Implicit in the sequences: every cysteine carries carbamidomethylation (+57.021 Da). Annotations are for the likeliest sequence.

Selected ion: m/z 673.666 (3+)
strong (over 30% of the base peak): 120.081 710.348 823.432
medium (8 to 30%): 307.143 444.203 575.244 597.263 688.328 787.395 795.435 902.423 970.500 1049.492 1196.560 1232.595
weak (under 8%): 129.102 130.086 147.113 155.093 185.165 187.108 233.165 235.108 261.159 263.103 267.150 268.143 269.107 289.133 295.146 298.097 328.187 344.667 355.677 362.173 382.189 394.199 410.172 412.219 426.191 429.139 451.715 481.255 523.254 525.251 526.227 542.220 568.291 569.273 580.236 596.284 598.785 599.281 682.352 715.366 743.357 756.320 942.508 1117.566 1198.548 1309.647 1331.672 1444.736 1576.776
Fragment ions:
147.113 → y(1) +K
307.143 → y(2) +C
444.203 → y(3) +H
575.244 → y(4) +M
1049.492 → y(8)
525.251 → y(8)++
1196.560 → y(9) +F
598.785 → y(9)++
1309.647 → y(10) +I
268.143 → b(2) +[Gln->pyro-Glu]-QR
526.227 → b(4) +EE
597.263 → b(5) +A
710.348 → b(6) +L
355.677 → b(6)++
823.432 → b(7) +I
412.219 → b(7)++
970.500 → b(8) +F
1444.736 → b(12)
129.102 → y(1)-H2O
130.086 → y(1)-NH3
289.133 → y(2)-H2O
426.191 → y(3)-H2O
580.236 → b(5)-NH3
682.352 → a(6)
795.435 → a(7)
942.508 → a(8)
233.165 → int(IF-CO)
261.159 → int(IF)
269.107 → int(MH)
298.097 → int(HC)
328.187 → int(LDV)
362.173 → int(DVF)
429.139 → int(MHC)
120.081 → imm F
599.281 → y(9)++ isotope
Interpretation: [Gln->pyro-Glu]-QREEALIFLDVFMHCK 0.45 or [Gln->pyro-Glu]-QREEALILFDVFMHCK 0.30 or another sequence or form 0.25
These differ by one swap of neighbours.

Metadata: Enzyme used for proteolysis: trypsin. Spectrometer: Q Exactive HF.